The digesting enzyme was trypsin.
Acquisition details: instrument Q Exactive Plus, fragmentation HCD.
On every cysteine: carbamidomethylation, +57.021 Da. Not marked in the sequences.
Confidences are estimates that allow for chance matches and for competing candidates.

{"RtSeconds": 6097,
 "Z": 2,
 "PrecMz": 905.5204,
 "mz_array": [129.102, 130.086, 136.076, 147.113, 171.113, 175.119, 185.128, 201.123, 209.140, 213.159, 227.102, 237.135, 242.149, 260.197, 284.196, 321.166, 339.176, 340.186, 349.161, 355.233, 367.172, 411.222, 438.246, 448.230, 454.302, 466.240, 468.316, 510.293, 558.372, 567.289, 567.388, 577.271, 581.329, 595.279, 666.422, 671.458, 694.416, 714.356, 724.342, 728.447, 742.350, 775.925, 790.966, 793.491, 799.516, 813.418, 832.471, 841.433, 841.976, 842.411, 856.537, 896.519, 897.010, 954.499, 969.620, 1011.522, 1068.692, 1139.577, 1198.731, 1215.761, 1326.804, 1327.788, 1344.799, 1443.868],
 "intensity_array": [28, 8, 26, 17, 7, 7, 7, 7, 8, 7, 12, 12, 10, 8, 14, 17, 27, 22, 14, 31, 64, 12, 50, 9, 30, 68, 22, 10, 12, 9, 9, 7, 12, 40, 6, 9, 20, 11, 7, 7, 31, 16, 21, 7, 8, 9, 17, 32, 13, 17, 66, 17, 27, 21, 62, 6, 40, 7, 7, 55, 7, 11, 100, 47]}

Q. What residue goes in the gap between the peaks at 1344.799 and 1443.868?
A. The match is valine (V): gap 99.069, residue mass 99.068.

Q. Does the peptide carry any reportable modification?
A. No, there is none to report.

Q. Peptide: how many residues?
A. The peptide is 17 residues long.

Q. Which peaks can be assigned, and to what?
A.
147.113,y1 +K
260.197,y2 +L
558.372,y5 +RAA
671.458,y6 +I
799.516,y7 +Q
856.537,y8 +G
969.620,y9 +L
1068.692,y10 +V
1215.761,y11 +F
1344.799,y12 +E
1443.868,y13 +V
790.966,y14^2+ +H
367.172,b4
466.240,b5 +V
595.279,b6 +E
742.350,b7 +F
954.499,b9 +VL
1011.522,b10 +G
1139.577,b11 +Q
775.925,b15^2+
832.471,b16^2+ +L
129.102,y1-H2O
130.086,y1-NH3
1198.731,y11-NH3
349.161,b4-H2O
448.230,b5-H2O
577.271,b6-H2O
724.342,b7-H2O
339.176,a4
438.246,a5
567.289,a6
714.356,a7
896.519,prec-H2O^2+
897.010,prec-NH3^2+
171.113,int(LG)
185.128,int(AL)
209.140,int(HV-CO)
213.159,int(VL)
237.135,int(HV)
242.149,int(QI)

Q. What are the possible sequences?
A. AGTHVEFVLGQIRAALK (prob. 0.99)

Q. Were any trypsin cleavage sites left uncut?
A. The chain stayed uncut after R13, which makes 1.

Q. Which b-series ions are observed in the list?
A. b4, b5, b6, b7, b9, b10, b11, b15 and b16.

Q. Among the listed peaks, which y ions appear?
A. y1, y2, y5, y6, y7, y8, y9, y10, y11, y12, y13 and y14.